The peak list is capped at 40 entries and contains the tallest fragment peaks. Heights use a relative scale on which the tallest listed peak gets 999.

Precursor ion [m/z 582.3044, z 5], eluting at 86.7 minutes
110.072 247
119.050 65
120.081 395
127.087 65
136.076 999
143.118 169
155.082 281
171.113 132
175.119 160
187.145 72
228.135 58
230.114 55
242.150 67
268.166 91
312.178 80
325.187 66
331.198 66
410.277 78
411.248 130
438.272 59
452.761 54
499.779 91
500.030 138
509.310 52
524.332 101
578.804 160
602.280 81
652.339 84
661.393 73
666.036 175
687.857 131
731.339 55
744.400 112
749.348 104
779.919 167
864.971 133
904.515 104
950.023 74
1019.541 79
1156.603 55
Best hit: VASDTQFYPGLGLALAFHDGSVHIVHR (firm, 99%)
Elemental formula: C133H199N37O37
Theoretical neutral mass: 2906.4828 Da
Error: +1.0 ppm
Share of listed intensity explained: 92%
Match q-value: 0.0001
Precursor neutral mass: 2906.486 Da
Interpreted peaks: 136.076 = immonium Y, 120.081 = immonium F, 155.082 = int. PG, 110.072 = immonium H, 666.036 = y19+++, 143.118 = a2, 779.919 = y14++, 578.804 = y10++, 175.119 = y1, 864.971 = y16++, 171.113 = b2, 687.857 = y12++, 411.248 = y3, 744.400 = y13++, 749.348 = b7, 904.515 = y8, 524.332 = y4, 268.166 = int. PGL, 652.339 = y11++, 602.280 = b6, 312.178 = y2, 1019.541 = y9, 950.023 = y18++, 661.393 = y5, 242.150 = int. GLA, 331.198 = y5++, 325.187 = int. PGLG, 127.087 = int. PG-CO, 438.272 = int. PGLGL, 228.135 = int. GLG, 230.114 = int. TQ, 731.339 = b7-H2O, 1156.603 = y10, 452.761 = y8++, 509.310 = int. PGLGLA

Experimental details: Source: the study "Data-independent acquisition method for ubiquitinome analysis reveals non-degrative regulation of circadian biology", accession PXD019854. Taxon: Homo sapiens. For digestion, trypsin was used. Precursors were fragmented using HCD; instrument: Q Exactive.